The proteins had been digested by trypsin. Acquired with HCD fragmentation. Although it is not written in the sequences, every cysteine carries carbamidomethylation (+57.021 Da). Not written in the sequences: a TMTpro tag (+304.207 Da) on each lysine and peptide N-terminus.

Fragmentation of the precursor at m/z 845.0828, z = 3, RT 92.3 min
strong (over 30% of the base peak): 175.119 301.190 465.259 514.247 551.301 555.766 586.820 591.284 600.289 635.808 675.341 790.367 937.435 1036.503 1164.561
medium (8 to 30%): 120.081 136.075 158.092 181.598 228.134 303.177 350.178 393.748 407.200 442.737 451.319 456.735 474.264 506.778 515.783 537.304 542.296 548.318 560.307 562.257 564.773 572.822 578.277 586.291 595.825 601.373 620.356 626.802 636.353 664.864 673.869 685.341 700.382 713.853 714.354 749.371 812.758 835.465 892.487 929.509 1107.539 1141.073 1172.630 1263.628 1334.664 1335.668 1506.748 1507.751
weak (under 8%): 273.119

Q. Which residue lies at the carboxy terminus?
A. R = arginine.

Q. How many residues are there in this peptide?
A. Peptide length = 22 residues.

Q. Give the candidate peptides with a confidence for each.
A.
1) RGT[+79.9663]GGVDTAAVGAVFDISNADR (99%)

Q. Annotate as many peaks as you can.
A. y1 +R at 175.119; y5 at 562.257; y6 +I at 675.341; y7 +D at 790.367; y8 +F at 937.435; y9 +V at 1036.503; y10 +A at 1107.539; y11 +G at 1164.561; y12 +V at 1263.628; y13 +A at 1334.664; y15 +TA at 1506.748; b3++ +RGT[+79.9663] at 350.178; b5++ +GG at 407.200; b6++ +V at 456.735; b7++ +D at 514.247; b8++ +T at 564.773; b9++ +A at 600.289; b10++ +A at 635.808; b11++ +V at 685.341; b12++ +G at 713.853; b13++ +A at 749.371; y1-NH3 at 158.092; y2-NH3 at 273.119; b3-H3PO4 at 601.373; b3-H3PO4++ at 301.190; b7-H3PO4 at 929.509; b7-H3PO4++ at 465.259; b8-H3PO4++ at 515.783; b8-H2O++ at 555.766; b9-H3PO4++ at 551.301; b9-H2O++ at 591.284; b10-H3PO4 at 1172.630; b10-H3PO4++ at 586.820; b10-H2O++ at 626.802; b11-H3PO4++ at 636.353; b12-H3PO4++ at 664.864; b13-H3PO4++ at 700.382; int AVG at 228.134; Imm-F at 120.081; b12++ M+1 at 714.354; y13 M+1 at 1335.668; y15 M+1 at 1507.751